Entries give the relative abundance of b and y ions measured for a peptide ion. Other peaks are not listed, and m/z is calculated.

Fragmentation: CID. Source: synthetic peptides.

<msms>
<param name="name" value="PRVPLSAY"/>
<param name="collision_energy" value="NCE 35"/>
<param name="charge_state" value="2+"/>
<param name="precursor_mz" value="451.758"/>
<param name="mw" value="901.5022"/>
<mz>182.081 253.118 254.161 282.187 325.703 340.150 353.230 361.221 550.287 563.366 649.356 650.398 721.436</mz>
<intensity>0.630 0.280 0.110 0.030 0.020 0.070 0.120 0.660 0.110 0.270 0.060 0.330 1.000</intensity>
<ion>"y1" "y2" "b2" "b5++" "b6++" "y3" "b3" "b7++" "y5" "b5" "y6" "b6" "b7"</ion>
</msms>

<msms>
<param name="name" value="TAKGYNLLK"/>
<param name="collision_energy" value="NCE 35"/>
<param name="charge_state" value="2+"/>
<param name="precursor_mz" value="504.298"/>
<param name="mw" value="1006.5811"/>
<mz>147.113 173.092 260.197 301.187 358.208 373.281 374.703 418.255 431.245 453.774 487.324 635.315 650.387 707.409 748.399 835.504 861.483</mz>
<intensity>0.020 0.020 0.020 0.030 0.030 0.020 0.020 1.000 0.020 0.120 0.150 0.030 0.160 0.610 0.120 0.200 0.150</intensity>
<ion>"y1" "b2" "y2" "b3" "b4" "y3" "b7++" "y7++" "b8++" "y8++" "y4" "b6" "y5" "y6" "b7" "y7" "b8"</ion>
</msms>

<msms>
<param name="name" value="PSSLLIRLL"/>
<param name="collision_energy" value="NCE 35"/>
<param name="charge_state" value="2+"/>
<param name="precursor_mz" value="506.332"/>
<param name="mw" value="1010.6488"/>
<mz>185.092 245.186 272.124 314.231 370.773 384.242 385.208 401.287 414.289 440.784 457.805 498.292 514.371 611.376 627.455 740.539 767.477 827.571 880.561 914.603</mz>
<intensity>0.140 0.060 0.110 0.060 0.020 0.350 0.250 0.450 0.020 0.410 0.020 0.260 0.950 0.130 1.000 0.280 0.210 0.740 0.060 0.340</intensity>
<ion>"b2" "y2" "b3" "y5++" "y6++" "b7++" "b4" "y3" "y7++" "b8++" "y8++" "b5" "y4" "b6" "y5" "y6" "b7" "y7" "b8" "y8"</ion>
</msms>